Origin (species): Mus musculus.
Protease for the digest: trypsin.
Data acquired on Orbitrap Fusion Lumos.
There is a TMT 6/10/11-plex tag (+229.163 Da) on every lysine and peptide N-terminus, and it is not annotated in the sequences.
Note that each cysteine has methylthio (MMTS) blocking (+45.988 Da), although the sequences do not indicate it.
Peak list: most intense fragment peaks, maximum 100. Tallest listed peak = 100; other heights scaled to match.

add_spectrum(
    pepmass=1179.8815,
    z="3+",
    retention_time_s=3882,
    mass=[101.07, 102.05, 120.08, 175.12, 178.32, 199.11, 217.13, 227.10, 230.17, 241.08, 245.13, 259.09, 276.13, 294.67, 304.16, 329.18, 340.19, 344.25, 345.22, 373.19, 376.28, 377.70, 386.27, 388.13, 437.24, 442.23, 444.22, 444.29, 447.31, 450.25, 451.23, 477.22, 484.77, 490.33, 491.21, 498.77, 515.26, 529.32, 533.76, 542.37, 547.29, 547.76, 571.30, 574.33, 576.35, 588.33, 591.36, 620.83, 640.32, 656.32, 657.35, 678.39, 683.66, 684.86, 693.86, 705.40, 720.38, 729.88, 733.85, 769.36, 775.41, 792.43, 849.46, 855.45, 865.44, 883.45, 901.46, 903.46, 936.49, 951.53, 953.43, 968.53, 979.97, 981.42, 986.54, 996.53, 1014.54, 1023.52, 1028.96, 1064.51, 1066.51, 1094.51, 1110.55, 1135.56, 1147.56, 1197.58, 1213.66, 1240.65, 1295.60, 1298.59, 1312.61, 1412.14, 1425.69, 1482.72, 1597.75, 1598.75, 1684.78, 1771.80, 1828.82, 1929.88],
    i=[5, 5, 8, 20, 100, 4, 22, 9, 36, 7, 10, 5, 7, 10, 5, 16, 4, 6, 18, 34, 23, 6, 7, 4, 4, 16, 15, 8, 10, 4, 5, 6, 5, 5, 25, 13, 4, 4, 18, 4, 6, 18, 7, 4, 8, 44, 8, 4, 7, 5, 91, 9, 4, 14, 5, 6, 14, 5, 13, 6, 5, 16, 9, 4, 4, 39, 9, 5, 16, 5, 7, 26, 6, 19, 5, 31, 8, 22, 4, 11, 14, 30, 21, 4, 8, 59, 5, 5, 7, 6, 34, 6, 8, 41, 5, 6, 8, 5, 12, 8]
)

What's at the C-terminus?
Arginine, i.e. R.

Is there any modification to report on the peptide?
Yes, phosphorylation on S4.

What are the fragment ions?
y1 +R at 175.12, y3 +GL at 345.22, y4 +V at 444.29, y5 +F at 591.36, y6 +S at 678.39, y7 +N at 792.43, y8 +G at 849.46, y9 +S at 936.49, y10 +S at 1023.52, y11 +S at 1110.55, y12 +S at 1197.58, y13 +D at 1312.61, y14 +L at 1425.69, y15 +G at 1482.72, y16 +D at 1597.75, y17 +S at 1684.78, y18 +S at 1771.80, y19 +G at 1828.82, y20 +T at 1929.88, b1 +R at 386.27, b3 +SD at 588.33, b3²⁺ at 294.67, b6 +S[Phospho]PE at 981.42, b6²⁺ at 491.21, b7 +I at 1094.51, b7²⁺ at 547.76, b10²⁺ +PFQ at 733.85, b11²⁺ +A at 769.36, y5-NH3 at 574.33, y7-NH3 at 775.41, y13-NH3 at 1295.60, b3-NH3 at 571.30, b4-H3PO4 at 657.35, b4-H3PO4²⁺ at 329.18, b5-H3PO4²⁺ at 377.70, b6-H3PO4 at 883.45, b6-H3PO4²⁺ at 442.23, b7-H3PO4 at 996.53, b7-H3PO4²⁺ at 498.77, b8-H3PO4²⁺ at 547.29, b9-H3PO4 at 1240.65, b9-H3PO4²⁺ at 620.83, b10-H3PO4²⁺ at 684.86, b11-H3PO4²⁺ at 720.38, a6 at 953.43, a7 at 1066.51, int(PE-CO) at 199.11, int(PF-CO) at 217.13, int(PE) at 227.10, int(PF) at 245.13, int(FQ) at 276.13, int(PEI) at 340.19, int(PFQ) at 373.19, int(PEIP) at 437.24, int(PFQA) at 444.22, int(PFQAA) at 515.26, immonium Q at 101.07, immonium E at 102.05, immonium F at 120.08, intact tag at 230.17, y16 iso1 at 1598.75

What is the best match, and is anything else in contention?
RSDS[Phospho]PEIPFQAATGSSDGLDSSSSGNSFVGLR
Confidence: 99%

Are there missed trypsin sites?
Missed cleavages: 1; C-terminal to R1.

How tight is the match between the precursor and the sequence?
Computed m/z 1179.8826, giving -0.9 ppm error.

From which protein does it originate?
TP53-binding protein 1 (Tp53bp1, P70399), residues 1456 to 1487 (other genes whose proteins hold it: 1).